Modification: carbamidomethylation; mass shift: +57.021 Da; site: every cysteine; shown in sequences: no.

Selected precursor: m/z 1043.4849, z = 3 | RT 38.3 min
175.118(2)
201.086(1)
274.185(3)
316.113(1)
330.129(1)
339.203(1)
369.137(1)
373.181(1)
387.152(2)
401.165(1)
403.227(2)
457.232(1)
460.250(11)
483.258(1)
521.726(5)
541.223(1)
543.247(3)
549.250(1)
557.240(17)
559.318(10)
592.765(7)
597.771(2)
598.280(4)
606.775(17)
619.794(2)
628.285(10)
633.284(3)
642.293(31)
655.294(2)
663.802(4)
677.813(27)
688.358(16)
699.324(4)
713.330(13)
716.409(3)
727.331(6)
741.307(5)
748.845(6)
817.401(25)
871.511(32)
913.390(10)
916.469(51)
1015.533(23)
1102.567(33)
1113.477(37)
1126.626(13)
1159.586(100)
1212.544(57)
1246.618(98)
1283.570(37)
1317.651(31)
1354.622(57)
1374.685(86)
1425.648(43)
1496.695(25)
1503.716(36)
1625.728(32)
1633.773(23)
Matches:
- DTRPQEGEEAVAAAAEEGASGSVVEEVGEVR | very high
PTMs: none; Monoisotopic mass: 3127.4542 Da; Bond coverage: 25 of 30; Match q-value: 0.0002; Protein: 26S proteasome regulatory subunit RPN2 C-terminal domain-containing protein (PPAR00522_LOCUS11, A0A7S0Y936); Position in protein: 166-196; Neutral mass: 3127.433 Da
Peak identities:
175.118	y1
201.086	internal-EA
274.185	y2
316.113	internal-EGE
330.129	internal-EEA
373.181	b3
387.152	internal-GEEA
401.165	internal-AAEE
403.227	y3
460.250	y4
521.726	b9^2
541.223	internal-PQEGE
557.240	b10^2
559.318	y5
597.771	b11-H2O^2
606.775	b11^2
633.284	b12-H2O^2
642.293	b12^2
677.813	b13^2
688.358	y6
713.330	b14^2
727.331	b6
748.845	b15^2
817.401	y7
913.390	b8
916.469	y8
1015.533	y9
1102.567	y10
1113.477	b10
1159.586	y11
1212.544	b11
1246.618	y12
1283.570	b12
1317.651	y13
1354.622	b13
1374.685	y14
1425.648	b14
1496.695	b15
1503.716	y15
1625.728	b16

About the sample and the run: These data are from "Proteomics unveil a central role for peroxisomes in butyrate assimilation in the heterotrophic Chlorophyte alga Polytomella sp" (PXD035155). The material is from Polytomella sp. SAG 198.80. Conditions of this sample: strain: SAG 198.80; material: cells; medium: HAP medium with acetate (1 gC/L); time: exponential growth phase. Proteolysis was carried out with trypsin. Spectra from Q Exactive HF.